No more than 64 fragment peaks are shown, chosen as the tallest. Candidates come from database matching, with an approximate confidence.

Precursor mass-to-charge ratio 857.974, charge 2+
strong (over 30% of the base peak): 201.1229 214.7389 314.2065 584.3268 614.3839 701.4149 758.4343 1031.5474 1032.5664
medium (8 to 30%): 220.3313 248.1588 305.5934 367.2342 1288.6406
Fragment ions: b2 = 201.1229 | b3 = 314.2065 | y7 = 758.4343 | y9 = 1031.5474 | y5 = 614.3839 | y6 = 701.4149 | y2 = 248.1588 | y11 = 1288.6406 | internal PK(ac)V = 367.2342
Peptide candidates:
1. TVIIEQSWGSPK(ac)VTK: firm, 99%
Calculated mass: 1713.9301 Da | Matched intensity: 73% | Bonds covered: 8 of 14 | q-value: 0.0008 | Protein match: 60 kDa heat shock protein, mitochondrial (HSPD1, P10809) | Position in protein: 61-75 | Measured neutral mass: 1713.933 Da

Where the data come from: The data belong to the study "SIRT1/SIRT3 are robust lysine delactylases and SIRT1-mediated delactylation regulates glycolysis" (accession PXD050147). The material is from Homo sapiens. The digest was prepared with trypsin. Note that the data were acquired on Q Exactive HF with HCD fragmentation.